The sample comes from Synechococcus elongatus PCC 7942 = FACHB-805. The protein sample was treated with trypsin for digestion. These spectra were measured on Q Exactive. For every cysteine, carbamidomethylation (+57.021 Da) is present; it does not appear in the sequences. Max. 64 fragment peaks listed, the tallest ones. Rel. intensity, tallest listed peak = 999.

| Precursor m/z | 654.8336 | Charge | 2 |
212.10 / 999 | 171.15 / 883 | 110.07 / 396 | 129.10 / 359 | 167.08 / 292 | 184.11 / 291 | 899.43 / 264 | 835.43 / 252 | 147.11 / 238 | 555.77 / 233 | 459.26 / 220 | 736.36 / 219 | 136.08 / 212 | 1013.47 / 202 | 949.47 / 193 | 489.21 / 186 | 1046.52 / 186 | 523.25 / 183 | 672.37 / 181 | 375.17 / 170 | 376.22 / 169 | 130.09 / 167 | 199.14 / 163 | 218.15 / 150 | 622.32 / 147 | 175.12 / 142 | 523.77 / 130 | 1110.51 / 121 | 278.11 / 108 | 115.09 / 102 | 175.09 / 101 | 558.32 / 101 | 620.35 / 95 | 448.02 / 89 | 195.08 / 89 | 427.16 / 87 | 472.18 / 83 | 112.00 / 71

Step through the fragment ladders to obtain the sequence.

Precursor record: m/z 654.8336 | charge 2+ | neutral mass 1307.653 Da.

y series read C-terminus first; origin at water plus a proton (19.018):
y1 147.11: +128.09 = K
y2 218.15: +71.04 = A
y4 376.22: +158.07 = tentatively A + S, or G + T, order unknown
y5 523.25: +147.03 = M(+15.99)
y6 622.32: +99.07 = V
y7 736.36: +114.04 = N
y8 899.43: +163.07 = Y
y9 1013.47: +114.04 = N
y10 1110.51: +97.04 = P
Last y -> MH+ (whole peptide): 198.15 = tentatively V + V

Combined: <gap 198.15>PNYNVM[+15.9949]<gap 158.07>AK. These steps give only the mass of each gap.

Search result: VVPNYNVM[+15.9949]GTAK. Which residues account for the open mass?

- VV: calculated 198.137, observed 198.15
- GT: calculated 158.069, observed 158.07
Whole peptide: calculated 1307.654 Da, measured 1307.653.

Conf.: confident, 99%
Identified fragments: 129.10 = y1-H2O+; 130.09 = y1-NH3+; 136.08 = imm Y; 147.11 = y1+; 171.15 = a2+; 184.11 = internal PN-CO; 199.14 = b2+; 212.10 = internal PN; 218.15 = y2+; 278.11 = internal NY; 375.17 = internal PNY; 376.22 = y4+; 459.26 = y5-CH4SO+; 489.21 = internal PNYN; 523.25 = y5+; 523.77 = y10-CH4SO++; 555.77 = y10++; 558.32 = y6-CH4SO+; 622.32 = y6+; 672.37 = y7-CH4SO+; 736.36 = y7+; 835.43 = y8-CH4SO+; 899.43 = y8+; 949.47 = y9-CH4SO+; 1013.47 = y9+; 1046.52 = y10-CH4SO+; 1110.51 = y10+